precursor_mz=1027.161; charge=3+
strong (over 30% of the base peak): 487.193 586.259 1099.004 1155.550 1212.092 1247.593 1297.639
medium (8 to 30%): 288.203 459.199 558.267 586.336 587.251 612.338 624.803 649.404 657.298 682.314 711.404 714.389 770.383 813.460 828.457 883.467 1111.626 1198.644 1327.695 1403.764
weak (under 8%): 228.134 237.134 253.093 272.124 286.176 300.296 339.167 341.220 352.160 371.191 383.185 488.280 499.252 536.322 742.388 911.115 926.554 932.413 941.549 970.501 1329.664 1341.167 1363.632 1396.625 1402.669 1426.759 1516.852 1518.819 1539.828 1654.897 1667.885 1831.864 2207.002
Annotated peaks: 237.134 [internal HV]; 253.093 [internal DH]; 288.203 [y2]; 352.160 [internal DHV]; 459.199 [a4]; 487.193 [b4]; 488.280 [y4]; 558.267 [a5]; 586.259 [b5]; 624.803 [y11^2]; 657.298 [b6]; 682.314 [y12^2]; 742.388 [a7]; 770.383 [b7]; 883.467 [b8]; 932.413 [y16^2]; 970.501 [b9]; 1099.004 [y19^2]; 1155.550 [y20^2]; 1198.644 [b11-18]; 1212.092 [y21^2]; 1247.593 [y22^2]; 1363.632 [y12]; 1396.625 [b25^2]; 1831.864 [b16]
Peptide call: FSDHVALLSVFQAWDDARMSGEEAEIR
Match probability: 90%
Close rivals: none
Modifications: none
Molecular formula: C135H203N37O44S
Calculated monoisotopic mass: 3078.4505 Da
Bond coverage: 11 of 26
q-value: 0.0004
Source protein: ATP-dependent RNA helicase A (Dhx9, O70133)

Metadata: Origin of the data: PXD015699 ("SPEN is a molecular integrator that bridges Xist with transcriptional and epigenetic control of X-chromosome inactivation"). Species: Mus musculus. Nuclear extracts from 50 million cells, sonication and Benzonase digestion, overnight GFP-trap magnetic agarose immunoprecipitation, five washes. Peptides were produced with trypsin as the protease. These are HCD spectra acquired on Q Exactive HF-X.